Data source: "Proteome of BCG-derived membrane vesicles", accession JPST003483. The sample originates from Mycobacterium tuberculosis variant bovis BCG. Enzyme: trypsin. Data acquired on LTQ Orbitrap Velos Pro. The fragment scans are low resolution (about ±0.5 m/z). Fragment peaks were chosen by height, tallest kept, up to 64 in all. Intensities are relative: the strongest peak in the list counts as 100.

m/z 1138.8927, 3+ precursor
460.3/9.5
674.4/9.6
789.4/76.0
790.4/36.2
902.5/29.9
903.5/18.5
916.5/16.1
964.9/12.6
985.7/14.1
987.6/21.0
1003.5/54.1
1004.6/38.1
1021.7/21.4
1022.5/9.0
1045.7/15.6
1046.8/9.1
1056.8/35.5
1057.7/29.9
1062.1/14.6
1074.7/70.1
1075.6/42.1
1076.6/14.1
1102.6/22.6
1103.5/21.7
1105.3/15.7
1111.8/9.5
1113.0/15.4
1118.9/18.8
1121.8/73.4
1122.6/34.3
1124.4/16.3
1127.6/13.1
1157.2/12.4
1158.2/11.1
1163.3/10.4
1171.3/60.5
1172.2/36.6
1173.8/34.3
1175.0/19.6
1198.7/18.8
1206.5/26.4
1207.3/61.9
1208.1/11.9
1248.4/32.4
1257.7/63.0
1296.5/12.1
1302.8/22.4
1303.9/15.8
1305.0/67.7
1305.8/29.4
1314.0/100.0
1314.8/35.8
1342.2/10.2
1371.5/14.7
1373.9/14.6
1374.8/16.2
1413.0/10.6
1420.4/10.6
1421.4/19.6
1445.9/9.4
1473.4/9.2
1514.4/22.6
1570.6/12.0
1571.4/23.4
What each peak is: 460.3 is y4, 674.4 is y6 +VD, 789.4 is y7 +D, 902.5 is y8 +I, 1003.5 is y9 +T, 1074.7 is y10 +A, 1173.8 is y11 +V, 1302.8 is y12 +E, 1373.9 is y13 +A, 1157.2 is y22(2+), 916.5 is b8, 987.6 is b9 +A, 1102.6 is b10 +D, 1021.7 is b19(2+), 1056.8 is b20(2+) +A, 1121.8 is b21(2+) +E, 1171.3 is b22(2+) +V, 1206.5 is b23(2+) +A, 1314.0 is b25(2+) +TI, 1371.5 is b26(2+) +D, 1570.6 is b30(2+), 1374.8 is y27-H2O(2+), 790.4 is y7+i, 903.5 is y8+i, 1004.6 is y9+i, 1075.6 is y10+i, 1303.9 is y12+i
Best candidate: VLH[+57.0215]QNPAVADPM[+15.9949]GAAFDYAAEVATIDVDALTR - very weak, 25%